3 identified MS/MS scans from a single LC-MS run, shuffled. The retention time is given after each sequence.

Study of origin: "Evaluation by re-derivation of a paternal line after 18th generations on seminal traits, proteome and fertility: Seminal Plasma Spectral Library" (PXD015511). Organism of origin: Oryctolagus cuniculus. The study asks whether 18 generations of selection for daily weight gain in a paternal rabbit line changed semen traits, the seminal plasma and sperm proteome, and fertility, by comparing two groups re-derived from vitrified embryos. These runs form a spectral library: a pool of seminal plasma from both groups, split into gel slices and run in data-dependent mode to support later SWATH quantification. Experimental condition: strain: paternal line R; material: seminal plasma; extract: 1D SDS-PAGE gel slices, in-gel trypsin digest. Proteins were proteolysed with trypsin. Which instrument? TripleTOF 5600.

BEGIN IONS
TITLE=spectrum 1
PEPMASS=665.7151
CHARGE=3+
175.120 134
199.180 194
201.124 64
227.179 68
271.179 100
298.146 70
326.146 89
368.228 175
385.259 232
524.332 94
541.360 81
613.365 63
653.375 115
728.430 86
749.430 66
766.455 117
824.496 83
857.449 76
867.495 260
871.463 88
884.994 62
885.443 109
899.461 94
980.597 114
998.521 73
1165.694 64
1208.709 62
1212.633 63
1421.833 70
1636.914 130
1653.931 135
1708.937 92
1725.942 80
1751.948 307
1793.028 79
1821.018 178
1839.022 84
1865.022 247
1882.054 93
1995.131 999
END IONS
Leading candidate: ILDNTGREVITLERPLR (99%)
Ions assigned: 1995.131 -> precursor, 1751.948 -> y15-NH3, 867.495 -> y7-NH3, 1865.022 -> y16-NH3, 385.259 -> y3, 199.180 -> a2, 1821.018 -> b16, 368.228 -> y3-NH3, 1653.931 -> y14, 175.120 -> y1, 1636.914 -> y14-NH3, 766.455 -> y6-NH3, 653.375 -> y5-NH3, 980.597 -> y8-NH3, 271.179 -> y4²⁺, 899.461 -> b8, 524.332 -> y4-NH3, 1882.054 -> y16, 871.463 -> a8, 541.360 -> y4, 1793.028 -> a16, 998.521 -> b9, 1421.833 -> y12-NH3, 227.179 -> b2, 613.365 -> y10²⁺, 884.994 -> y15²⁺, 1208.709 -> y10-NH3
RT: 31.9 min

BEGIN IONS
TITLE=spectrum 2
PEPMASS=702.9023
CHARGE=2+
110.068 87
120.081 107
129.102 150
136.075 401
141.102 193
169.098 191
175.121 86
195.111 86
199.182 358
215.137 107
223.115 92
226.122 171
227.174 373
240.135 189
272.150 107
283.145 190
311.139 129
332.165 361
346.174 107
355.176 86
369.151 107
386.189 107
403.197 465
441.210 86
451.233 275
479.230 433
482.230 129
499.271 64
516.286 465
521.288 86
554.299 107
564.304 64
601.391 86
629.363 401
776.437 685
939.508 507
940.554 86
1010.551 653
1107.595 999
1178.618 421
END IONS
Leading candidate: LLAPAYFILGGNR (99%)
Ions assigned: 1107.595 -> y10, 776.437 -> b7, 1010.551 -> y9, 939.508 -> y8, 516.286 -> y5, 403.197 -> y4, 479.230 -> int. PAYF, 1178.618 -> y11, 136.075 -> imm(Y), 629.363 -> b6, 227.174 -> b2, 199.182 -> a2, 141.102 -> int. AP-CO, 169.098 -> int. AP, 283.145 -> int. YF-CO, 240.135 -> int. APA, 311.139 -> int. YF, 120.081 -> imm(F), 554.299 -> y10²⁺, 175.121 -> y1, 499.271 -> y5-NH3
RT: 49.3 min

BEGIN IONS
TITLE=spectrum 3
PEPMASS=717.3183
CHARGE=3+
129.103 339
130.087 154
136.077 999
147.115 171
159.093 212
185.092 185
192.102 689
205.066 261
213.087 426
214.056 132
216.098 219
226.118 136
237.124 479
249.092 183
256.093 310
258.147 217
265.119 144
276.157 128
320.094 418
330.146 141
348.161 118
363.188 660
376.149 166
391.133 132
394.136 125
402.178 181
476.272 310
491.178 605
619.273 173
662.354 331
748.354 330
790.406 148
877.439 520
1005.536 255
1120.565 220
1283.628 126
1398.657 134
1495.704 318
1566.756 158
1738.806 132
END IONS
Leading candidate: YTM(ox)GDAPDYDKSQWLSEK (99%)
Ions assigned: 136.077 -> imm(Y), 363.188 -> y3, 491.178 -> int. PDYD, 877.439 -> y7, 237.124 -> a2, 213.087 -> int. PD, 320.094 -> int. M(ox)GD, 129.103 -> y1-H2O, 662.354 -> y5, 748.354 -> y12²⁺, 1495.704 -> y12, 476.272 -> y4, 205.066 -> int. M(ox)G, 1005.536 -> y8, 1120.565 -> y9, 216.098 -> int. SQ, 258.147 -> y2-H2O, 159.093 -> imm(W), 185.092 -> int. PD-CO, 249.092 -> int. TM(ox), 402.178 -> int. SQW, 619.273 -> int. PDYDK, 147.115 -> y1, 376.149 -> int. PDY, 1566.756 -> y13, 130.087 -> y1-NH3, 790.406 -> y6, 265.119 -> b2, 1398.657 -> y11, 1738.806 -> y15, 276.157 -> y2, 1283.628 -> y10, 394.136 -> b3-H2O
RT: 28.6 min